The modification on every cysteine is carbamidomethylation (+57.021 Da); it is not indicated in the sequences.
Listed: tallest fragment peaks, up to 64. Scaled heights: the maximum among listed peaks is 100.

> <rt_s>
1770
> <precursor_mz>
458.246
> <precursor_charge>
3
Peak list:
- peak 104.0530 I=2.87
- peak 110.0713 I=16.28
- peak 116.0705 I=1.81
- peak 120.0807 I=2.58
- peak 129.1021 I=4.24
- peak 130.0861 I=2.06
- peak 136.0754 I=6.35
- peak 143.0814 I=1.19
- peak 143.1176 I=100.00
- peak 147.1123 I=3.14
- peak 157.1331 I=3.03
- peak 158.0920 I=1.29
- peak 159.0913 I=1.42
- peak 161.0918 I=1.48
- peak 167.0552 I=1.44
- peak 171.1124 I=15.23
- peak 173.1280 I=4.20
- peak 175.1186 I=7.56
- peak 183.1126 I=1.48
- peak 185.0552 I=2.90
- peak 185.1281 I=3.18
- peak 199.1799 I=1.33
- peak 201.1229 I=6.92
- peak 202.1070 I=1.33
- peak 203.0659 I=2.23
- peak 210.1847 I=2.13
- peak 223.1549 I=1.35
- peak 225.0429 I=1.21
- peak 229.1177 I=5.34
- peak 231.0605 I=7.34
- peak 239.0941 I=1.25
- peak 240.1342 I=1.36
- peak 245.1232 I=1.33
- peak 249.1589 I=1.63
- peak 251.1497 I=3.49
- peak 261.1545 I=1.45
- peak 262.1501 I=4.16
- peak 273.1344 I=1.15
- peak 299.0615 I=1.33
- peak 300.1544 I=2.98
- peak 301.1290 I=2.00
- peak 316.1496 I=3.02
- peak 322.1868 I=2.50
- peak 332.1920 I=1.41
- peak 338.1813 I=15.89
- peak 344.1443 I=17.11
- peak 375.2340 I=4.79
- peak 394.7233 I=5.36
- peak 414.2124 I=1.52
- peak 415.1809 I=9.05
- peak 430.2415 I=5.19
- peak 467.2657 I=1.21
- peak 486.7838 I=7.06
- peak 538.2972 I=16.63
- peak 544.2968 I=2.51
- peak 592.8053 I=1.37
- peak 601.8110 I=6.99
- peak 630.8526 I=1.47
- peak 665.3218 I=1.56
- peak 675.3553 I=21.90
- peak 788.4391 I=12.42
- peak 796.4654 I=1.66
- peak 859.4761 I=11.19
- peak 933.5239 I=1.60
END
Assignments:
- immonium H, 110.0713
- immonium Y, 136.0754
- a2, 143.1176
- int LA-CO, 157.1331
- y1-NH3, 158.0920
- b2, 171.1124
- int LS-CO, 173.1280
- y1, 175.1186
- int LS-H2O, 183.1126
- int LA, 185.1281
- int LS, 201.1229
- int DD-CO, 203.0659
- int LH-CO, 223.1549
- int ID, 229.1177
- int DD, 231.0605
- y2-NH3, 245.1232
- int LH, 251.1497
- y2, 262.1501
- int HY-CO, 273.1344
- int DLA, 300.1544
- int HY, 301.1290
- int ALH, 322.1868
- y5^2+, 338.1813
- int IDD, 344.1443
- y3, 375.2340
- y6^2+, 394.7233
- int LHY, 414.2124
- int DDLA, 415.1809
- y7^2+, 430.2415
- y8^2+, 486.7838
- y4, 538.2972
- y9^2+, 544.2968
- y10-H2O^2+, 592.8053
- y10^2+, 601.8110
- y5, 675.3553
- y6, 788.4391
- y7, 859.4761
ID: GIDDLALHYLSR - 0.99
Molecular formula: C61H97N17O19 | Calculated monoisotopic mass: 1371.7147 Da | Matched intensity: 87% | Cleavages seen: 10 of 11 | Order taken from the database: G1-I2
Probably co-isolated: LGISTVEVVHTILHAGGK (4+, m/z 458.52): y1 147.1123, y3 261.1545, y4 332.1920, y8 796.4654, y9 933.5239

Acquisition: Digestion of the proteins employed trypsin. MS/MS on Q Exactive, fragmentation by HCD.